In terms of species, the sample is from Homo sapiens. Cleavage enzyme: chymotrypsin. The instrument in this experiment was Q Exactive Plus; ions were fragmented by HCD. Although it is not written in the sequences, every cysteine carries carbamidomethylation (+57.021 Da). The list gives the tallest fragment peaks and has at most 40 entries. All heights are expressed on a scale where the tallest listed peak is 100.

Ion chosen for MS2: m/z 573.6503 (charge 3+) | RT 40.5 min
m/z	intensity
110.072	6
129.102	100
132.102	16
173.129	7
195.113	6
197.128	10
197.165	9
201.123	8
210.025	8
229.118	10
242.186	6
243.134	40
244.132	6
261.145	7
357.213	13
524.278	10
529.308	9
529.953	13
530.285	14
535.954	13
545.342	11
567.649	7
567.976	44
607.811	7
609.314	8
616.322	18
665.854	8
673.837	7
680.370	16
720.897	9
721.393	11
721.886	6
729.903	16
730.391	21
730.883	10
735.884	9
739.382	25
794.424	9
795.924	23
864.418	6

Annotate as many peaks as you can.
132.102: y1 +L, 261.145: y2 +E, 864.418: y7, 739.382: y12++, 795.924: y13++ +L, 242.186: b2 +KL, 357.213: b3 +D, 616.322: b10++, 680.370: b11++ +K, 729.903: b12++ +V, 794.424: b13++ +E, 243.134: y2-H2O, 609.314: y10-NH3++, 607.811: b10-NH3++, 720.897: b12-H2O++, 721.393: b12-NH3++, 567.649: precursor-H2O+++, 567.976: precursor-NH3+++, 201.123: internal LD-CO, 229.118: internal LD, 244.132: internal DK

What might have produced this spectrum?
KLDKIKECSEKVEL (confident, 99%)